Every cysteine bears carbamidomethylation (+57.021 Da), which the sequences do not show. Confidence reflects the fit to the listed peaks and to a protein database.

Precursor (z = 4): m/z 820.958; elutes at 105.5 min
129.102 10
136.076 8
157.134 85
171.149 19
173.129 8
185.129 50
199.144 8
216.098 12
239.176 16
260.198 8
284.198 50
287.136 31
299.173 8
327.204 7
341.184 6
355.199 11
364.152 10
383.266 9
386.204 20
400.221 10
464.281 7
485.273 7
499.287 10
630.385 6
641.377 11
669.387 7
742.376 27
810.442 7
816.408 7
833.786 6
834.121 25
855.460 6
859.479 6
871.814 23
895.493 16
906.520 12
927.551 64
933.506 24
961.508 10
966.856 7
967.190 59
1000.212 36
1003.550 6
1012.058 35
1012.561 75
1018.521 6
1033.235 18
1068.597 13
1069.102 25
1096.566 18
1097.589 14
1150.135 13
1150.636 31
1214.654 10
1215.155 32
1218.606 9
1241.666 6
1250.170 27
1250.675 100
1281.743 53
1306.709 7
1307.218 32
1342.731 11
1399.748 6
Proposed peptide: ALVVTNAIAEYLPDKESGKPSGIPSLLQELK (probable)
Formula: C148H246N36O47
Calculated monoisotopic mass: 3279.7966 Da
Intensity explained: 56%
Cleavages seen: 13 of 30
Precursor neutral mass: 3279.803 Da
Fragment annotation: y2 260.198 | y5 630.385 | y8 927.551 | y8++ 464.281 | y12 1281.743 | y12++ 641.377 | y19++ 1012.058 | y20++ 1068.597 | y21++ 1150.135 | y22++ 1214.654 | y23++ 1250.170 | y23+++ 833.786 | y24++ 1306.709 | y27+++ 966.856 | b2 185.129 | b3 284.198 | b4 383.266 | b7 669.387 | y1-H2O 129.102 | y4-H2O 499.287 | y19-NH3++ 1003.550 | b16-H2O++ 855.460 | a2 157.134 | int. TNA 287.136 | int. NAI 299.173 | int. PDK 341.184 | int. PSGI 355.199 | int. AEY 364.152 | int. VTNA 386.204 | int. TNAI 400.221 | Imm-Y 136.076 | y19++ 13C 1012.561 | y20++ 13C 1069.102 | y21++ 13C 1150.636

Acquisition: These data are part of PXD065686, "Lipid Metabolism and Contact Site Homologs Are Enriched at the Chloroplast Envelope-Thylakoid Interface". The sample material stems from Lathyrus oleraceus. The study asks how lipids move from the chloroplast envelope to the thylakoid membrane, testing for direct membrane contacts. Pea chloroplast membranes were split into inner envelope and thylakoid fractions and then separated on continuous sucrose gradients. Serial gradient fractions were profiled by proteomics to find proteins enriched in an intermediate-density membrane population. Recorded for this sample: material: chloroplast membrane fraction; extract: sucrose gradient membrane fraction, in-gel tryptic digest. Peptides were produced with trypsin as the protease. For these measurements the instrument was Orbitrap Eclipse.